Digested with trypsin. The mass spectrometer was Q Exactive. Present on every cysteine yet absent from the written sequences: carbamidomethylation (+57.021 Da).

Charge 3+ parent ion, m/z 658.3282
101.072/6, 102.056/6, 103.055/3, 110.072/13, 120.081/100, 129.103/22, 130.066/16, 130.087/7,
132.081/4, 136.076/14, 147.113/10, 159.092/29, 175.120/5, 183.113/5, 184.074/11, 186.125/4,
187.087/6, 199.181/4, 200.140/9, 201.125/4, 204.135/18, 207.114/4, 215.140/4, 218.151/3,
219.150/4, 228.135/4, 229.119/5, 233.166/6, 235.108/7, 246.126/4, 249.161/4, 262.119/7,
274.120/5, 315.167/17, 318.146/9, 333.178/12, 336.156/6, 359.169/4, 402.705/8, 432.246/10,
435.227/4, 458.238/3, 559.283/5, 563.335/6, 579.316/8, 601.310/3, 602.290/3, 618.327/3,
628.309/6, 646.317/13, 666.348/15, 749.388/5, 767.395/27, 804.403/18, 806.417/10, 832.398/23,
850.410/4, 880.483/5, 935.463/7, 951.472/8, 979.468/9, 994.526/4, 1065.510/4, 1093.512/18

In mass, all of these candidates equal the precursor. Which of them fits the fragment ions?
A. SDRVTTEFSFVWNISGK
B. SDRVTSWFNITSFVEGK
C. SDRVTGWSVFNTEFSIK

Option B. The number of matched b and y ions is 5 for A, 16 for B and 4 for C.

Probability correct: 99%
Assigned peaks: 147.113 -> y1, 204.135 -> y2, 333.178 -> y3, 432.246 -> y4, 579.316 -> y5, 666.348 -> y6, 767.395 -> y7, 880.483 -> y8, 994.526 -> y9, 359.169 -> b3, 458.238 -> b4, 559.283 -> b5, 646.317 -> b6, 832.398 -> b7, 979.468 -> b8, 1093.512 -> b9, 129.103 -> y1-H2O, 130.087 -> y1-NH3, 186.125 -> y2-H2O, 315.167 -> y3-H2O, 749.388 -> y7-H2O, 628.309 -> b6-H2O, 618.327 -> a6, 804.403 -> a7, 951.472 -> a8, 1065.510 -> a9, 183.113 -> int. VT-H2O, 200.140 -> int. NI-CO, 201.125 -> int. VT, 207.114 -> int. SF-CO, 215.140 -> int. IT, 228.135 -> int. NI, 229.119 -> int. VE, 235.108 -> int. SF, 246.126 -> int. SW-CO, 262.119 -> int. FN, 274.120 -> int. SW, 318.146 -> int. TSF-H2O, 336.156 -> int. TSF, 435.227 -> int. TSFV, 102.056 -> immonium E, 120.081 -> immonium F, 159.092 -> immonium W